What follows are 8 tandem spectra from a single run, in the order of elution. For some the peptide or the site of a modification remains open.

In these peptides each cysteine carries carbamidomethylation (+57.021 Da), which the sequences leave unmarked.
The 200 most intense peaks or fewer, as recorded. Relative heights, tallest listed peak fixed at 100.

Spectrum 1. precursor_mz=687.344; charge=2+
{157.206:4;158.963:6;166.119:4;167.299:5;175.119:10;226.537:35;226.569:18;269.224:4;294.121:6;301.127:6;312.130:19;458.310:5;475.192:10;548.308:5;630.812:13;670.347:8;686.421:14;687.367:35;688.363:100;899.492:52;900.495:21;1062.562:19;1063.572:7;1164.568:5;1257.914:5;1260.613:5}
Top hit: SSHYPNEIVTAR (prob. 90%)
Fragment annotation:
175.119  y1
294.121  b3-H2O
301.127  HY internal
312.130  b3
475.192  b4
899.492  y8
900.495  y8 M+1
1062.562  y9
1063.572  y9 M+1

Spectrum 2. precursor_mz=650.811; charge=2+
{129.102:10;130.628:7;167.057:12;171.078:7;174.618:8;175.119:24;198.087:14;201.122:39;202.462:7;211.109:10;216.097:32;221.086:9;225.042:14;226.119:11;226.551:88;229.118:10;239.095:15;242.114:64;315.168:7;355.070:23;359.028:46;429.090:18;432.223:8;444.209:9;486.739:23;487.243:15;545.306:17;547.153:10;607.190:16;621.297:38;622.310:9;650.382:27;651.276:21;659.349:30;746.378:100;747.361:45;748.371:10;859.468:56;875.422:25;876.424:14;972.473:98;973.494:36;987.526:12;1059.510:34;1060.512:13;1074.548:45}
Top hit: (+42.01)-AQSPQSDIQER (prob. 99%)
Fragment annotation:
175.119  y1
242.114  b2
432.223  y3
444.209  QSDI internal
486.739  y8^2
487.243  y8^2 M+1
545.306  y4
747.361  y6
748.371  y6 M+1
875.422  y7
876.424  y7 M+1
972.473  y8
1059.510  y9
1060.512  y9 M+1

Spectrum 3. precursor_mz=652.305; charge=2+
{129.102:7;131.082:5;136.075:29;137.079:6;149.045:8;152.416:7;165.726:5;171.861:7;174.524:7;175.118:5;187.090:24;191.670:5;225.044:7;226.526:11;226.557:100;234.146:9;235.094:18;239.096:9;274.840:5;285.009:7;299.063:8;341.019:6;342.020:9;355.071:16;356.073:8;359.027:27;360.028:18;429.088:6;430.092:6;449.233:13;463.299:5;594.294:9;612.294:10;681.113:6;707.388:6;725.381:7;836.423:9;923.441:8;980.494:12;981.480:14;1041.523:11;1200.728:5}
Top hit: MMTNTLYSQSK (prob. 99%)
Fragment annotation:
129.102  y1-H2O
136.075  immonium Y
137.079  immonium Y M+1
234.146  y2
235.094  a2
449.233  y4
594.294  y5-H2O
612.294  y5
725.381  y6
923.441  y8-NH3
1041.523  y9

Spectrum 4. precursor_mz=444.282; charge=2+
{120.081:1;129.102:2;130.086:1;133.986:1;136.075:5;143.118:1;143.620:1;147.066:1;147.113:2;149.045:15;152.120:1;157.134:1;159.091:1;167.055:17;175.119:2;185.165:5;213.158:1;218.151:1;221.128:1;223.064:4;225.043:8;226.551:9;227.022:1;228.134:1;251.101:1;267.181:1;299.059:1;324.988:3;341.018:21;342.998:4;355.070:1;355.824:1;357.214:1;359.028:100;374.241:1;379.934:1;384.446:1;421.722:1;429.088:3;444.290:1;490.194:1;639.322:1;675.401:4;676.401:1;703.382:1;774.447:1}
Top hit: IVSTLNLK (prob. 90%)
Fragment annotation:
129.102  y1-H2O
130.086  y1-NH3
147.113  y1
185.165  a2
213.158  b2
357.214  y3-NH3
374.241  y3
675.401  y6
676.401  y6 M+1

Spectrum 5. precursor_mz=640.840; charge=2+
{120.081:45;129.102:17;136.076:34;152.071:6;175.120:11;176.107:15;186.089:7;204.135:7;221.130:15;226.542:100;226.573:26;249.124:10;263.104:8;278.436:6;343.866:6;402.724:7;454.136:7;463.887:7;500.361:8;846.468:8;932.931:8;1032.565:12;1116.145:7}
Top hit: FTSVEIDATLGK (prob. 90%)
Fragment annotation:
120.081  immonium F
129.102  y1-H2O
204.135  y2
221.130  a2
249.124  b2
846.468  y8
1032.565  y10

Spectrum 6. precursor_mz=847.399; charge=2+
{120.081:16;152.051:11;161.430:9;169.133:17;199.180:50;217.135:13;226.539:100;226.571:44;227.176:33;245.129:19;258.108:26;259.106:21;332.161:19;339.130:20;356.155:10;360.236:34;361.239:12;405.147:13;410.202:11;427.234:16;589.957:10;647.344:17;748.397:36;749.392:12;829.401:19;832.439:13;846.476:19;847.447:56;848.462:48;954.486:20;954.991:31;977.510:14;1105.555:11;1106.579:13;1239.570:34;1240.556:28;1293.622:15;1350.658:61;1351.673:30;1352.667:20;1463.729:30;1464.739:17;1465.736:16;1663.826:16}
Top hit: SGNPVPTMEEWTFAK (prob. 60%)
Fragment annotation:
120.081  immonium F
259.106  b3
339.130  b4-NH3
356.155  b4
1239.570  y10
Probable second peptide in the scan: ILGEAM(+15.99)PFSIIGSTEEVTTADGRK (3+), giving b2 227.176, y3 360.236, y6 647.344, y7 748.397, y10 1105.555, y12 1293.622, y13 1350.658, y14 1463.729

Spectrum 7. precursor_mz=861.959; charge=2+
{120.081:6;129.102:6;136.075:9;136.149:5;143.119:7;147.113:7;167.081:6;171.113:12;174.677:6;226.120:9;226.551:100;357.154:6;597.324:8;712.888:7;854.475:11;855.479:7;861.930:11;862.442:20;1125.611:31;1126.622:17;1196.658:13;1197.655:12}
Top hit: VAAGPMAGTLSGLTTFTK (prob. 90%)
Fragment annotation:
120.081  immonium F
129.102  y1-H2O
143.119  a2
147.113  y1
171.113  b2
226.120  AGP internal
597.324  y5
712.888  y14^2
854.475  y8
855.479  y8 M+1
1125.611  y11
1126.622  y11 M+1
1196.658  y12
1197.655  y12 M+1

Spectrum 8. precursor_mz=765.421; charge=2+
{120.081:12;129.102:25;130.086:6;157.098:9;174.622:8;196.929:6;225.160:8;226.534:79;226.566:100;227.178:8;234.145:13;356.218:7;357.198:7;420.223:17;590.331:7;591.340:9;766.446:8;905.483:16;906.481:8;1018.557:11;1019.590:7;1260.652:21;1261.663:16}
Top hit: GVLGGGALDTVGIWSK (prob. 90%)
Fragment annotation:
129.102  a2
130.086  y1-NH3
157.098  b2
234.145  y2
420.223  y3
590.331  y5
905.483  y8
906.481  y8 M+1
1018.557  y9
1260.652  y13
1261.663  y13 M+1

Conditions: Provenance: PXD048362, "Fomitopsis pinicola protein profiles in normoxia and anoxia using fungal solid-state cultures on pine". The sample is from Fomitopsis pinicola. The digest was prepared with trypsin. The instrument in this experiment was Orbitrap Exploris 480.